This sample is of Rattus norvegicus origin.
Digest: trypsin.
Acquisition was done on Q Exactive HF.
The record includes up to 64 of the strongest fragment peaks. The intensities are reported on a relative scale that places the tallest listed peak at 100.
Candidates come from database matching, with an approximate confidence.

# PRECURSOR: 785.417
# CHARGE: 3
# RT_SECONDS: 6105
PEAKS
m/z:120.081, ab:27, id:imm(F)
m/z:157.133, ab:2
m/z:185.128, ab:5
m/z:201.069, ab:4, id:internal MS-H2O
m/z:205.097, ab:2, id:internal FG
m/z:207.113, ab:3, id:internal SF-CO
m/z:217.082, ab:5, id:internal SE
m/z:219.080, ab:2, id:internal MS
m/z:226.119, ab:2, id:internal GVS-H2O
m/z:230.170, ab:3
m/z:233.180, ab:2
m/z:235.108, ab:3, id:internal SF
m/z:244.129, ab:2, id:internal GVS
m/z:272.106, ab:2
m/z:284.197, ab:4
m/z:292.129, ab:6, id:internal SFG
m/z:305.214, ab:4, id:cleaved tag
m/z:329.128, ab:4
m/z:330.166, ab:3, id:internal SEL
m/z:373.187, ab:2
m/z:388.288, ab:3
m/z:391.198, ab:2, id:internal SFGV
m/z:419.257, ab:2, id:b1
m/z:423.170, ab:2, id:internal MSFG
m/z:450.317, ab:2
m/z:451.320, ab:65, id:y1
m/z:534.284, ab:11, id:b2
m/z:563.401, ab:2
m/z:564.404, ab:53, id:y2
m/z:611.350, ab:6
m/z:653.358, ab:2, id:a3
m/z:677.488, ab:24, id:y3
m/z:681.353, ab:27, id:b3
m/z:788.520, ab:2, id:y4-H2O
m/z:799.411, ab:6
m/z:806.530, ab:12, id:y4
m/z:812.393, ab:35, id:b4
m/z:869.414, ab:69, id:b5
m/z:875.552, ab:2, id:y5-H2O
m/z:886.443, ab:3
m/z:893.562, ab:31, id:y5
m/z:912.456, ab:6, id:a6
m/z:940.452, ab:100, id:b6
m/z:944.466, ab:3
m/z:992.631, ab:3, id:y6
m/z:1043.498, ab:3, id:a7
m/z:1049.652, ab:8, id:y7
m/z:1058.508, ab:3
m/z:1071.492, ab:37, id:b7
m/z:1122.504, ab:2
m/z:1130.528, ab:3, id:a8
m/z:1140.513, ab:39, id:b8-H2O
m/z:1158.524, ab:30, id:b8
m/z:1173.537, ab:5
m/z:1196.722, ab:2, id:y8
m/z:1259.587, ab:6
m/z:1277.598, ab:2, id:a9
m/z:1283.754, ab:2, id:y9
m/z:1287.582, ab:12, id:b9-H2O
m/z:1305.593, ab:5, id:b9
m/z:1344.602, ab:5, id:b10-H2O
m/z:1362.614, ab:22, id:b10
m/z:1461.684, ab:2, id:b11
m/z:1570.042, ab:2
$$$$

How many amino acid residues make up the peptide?
Residues: 16.

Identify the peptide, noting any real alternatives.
{"[+304.2071]-NDFMGAMSFGVSELLK[+304.2071]": "99%"}